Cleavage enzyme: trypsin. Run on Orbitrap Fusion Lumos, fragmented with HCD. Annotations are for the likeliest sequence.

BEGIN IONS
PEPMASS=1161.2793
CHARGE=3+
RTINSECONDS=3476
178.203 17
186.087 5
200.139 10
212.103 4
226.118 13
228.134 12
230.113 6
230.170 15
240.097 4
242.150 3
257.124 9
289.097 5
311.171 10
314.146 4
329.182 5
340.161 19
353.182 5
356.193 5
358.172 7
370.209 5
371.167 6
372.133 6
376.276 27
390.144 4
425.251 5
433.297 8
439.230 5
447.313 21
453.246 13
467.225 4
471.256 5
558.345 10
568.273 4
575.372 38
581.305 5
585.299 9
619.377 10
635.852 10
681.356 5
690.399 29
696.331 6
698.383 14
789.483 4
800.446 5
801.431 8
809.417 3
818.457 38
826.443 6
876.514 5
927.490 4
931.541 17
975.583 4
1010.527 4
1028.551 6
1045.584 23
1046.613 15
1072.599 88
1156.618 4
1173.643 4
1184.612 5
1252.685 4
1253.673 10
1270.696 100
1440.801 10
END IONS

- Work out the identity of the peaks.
  186.087: int NA, 200.139: a2, 212.103: int TQ-H2O, 226.118: int PQ, 228.134: b2, 230.113: int TQ, 230.170: tag ion, 242.150: int QL, 257.124: int QQ, 289.097: int C[+57.0215]Q, 311.171: b3-H2O, 314.146: int NAQ, 329.182: b3, 340.161: int PQN, 356.193: int QNI, 358.172: int TQQ, 370.209: int QQL, 371.167: int NAQG, 372.133: int TC[+57.0215]Q-H2O, 376.276: y1, 390.144: int TC[+57.0215]Q, 439.230: b4-H2O, 447.313: y2, 453.246: int LPQN, 471.256: int LTQQ, 558.345: y3-NH3, 568.273: b5-NH3, 575.372: y3, 581.305: int PQNIQ, 585.299: b5, 635.852: y9²⁺, 681.356: b6-NH3, 690.399: y4, 696.331: int PQNIQD, 698.383: b6, 800.446: y5-H2O, 801.431: y5-NH3, 809.417: b7-NH3, 818.457: y5, 826.443: b7, 927.490: b8, 931.541: y6, 1010.527: b9-H2O, 1045.584: y7, 1156.618: y8-NH3, 1173.643: y8, 1252.685: y9-H2O, 1253.673: y9-NH3, 1270.696: y9, 1440.801: y11

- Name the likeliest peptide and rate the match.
  NLTQQLQTTC[+57.0215]QTVLVNAQGLPQNIQDQAK[+229.1629] (99%)